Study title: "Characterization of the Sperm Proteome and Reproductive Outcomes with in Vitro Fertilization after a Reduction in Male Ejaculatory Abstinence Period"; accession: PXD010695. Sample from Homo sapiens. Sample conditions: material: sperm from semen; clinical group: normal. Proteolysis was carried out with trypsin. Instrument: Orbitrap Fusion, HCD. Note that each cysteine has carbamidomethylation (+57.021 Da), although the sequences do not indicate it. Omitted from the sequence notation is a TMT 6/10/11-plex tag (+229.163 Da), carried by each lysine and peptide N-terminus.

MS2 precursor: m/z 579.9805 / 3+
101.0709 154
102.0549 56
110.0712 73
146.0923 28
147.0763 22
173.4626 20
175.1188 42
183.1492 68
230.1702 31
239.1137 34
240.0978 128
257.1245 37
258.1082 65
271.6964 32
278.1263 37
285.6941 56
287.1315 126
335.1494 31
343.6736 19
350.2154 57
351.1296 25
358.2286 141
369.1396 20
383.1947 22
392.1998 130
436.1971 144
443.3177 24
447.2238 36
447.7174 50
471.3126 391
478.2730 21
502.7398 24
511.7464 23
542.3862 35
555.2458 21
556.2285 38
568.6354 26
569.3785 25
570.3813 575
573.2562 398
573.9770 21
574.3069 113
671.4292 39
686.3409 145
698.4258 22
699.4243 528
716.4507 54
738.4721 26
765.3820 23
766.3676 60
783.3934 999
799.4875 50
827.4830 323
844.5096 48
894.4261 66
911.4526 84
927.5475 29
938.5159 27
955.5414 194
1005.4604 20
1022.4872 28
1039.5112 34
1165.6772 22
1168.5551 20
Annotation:
ion	m/z
y1 +R	175.1188
y2 +C	335.1494
y3 +T	436.1971
y4 +H	573.2562
y4^2	287.1315
y5 +I	686.3409
y5^2	343.6736
y6 +P	783.3934
y6^2	392.1998
y7 +Q	911.4526
y8 +Q	1039.5112
y9 +E	1168.5551
b1 +Q	358.2286
b2 +L	471.3126
b3 +V	570.3813
b4 +E	699.4243
b5 +Q	827.4830
b6 +Q	955.5414
b8 +PI	1165.6772
y4-18	555.2458
y4-17	556.2285
y4-18^2	278.1263
y6-18	765.3820
y6-17	766.3676
y6-18^2	383.1947
y7-17	894.4261
y7-18^2	447.2238
y7-17^2	447.7174
y8-17	1022.4872
y8-17^2	511.7464
b6-17	938.5159
a2	443.3177
a3	542.3862
a4	671.4292
a5	799.4875
a6	927.5475
parent-18^3	573.9770
parent-17^3	574.3069
HT internal	239.1137
EQ-18 internal	240.0978
QQ internal	257.1245
EQ internal	258.1082
imm Q	101.0709
imm E	102.0549
imm H	110.0712
whole tag	230.1702
Leading candidate: QLVEQQPIHTCR
Posterior probability: 99%
Competing matches: none
Calculated monoisotopic mass: 1736.9195 Da
Error: +0.1 ppm
Matched intensity: 90%
Backbone bonds with an ion: 11 of 11
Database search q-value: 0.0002
From protein: Radial spoke head protein 6 homolog A (RSPH6A, Q9H0K4)
Taxon: Homo sapiens
Precursor neutral mass: 1736.920 Da
Stretches of unproven order: none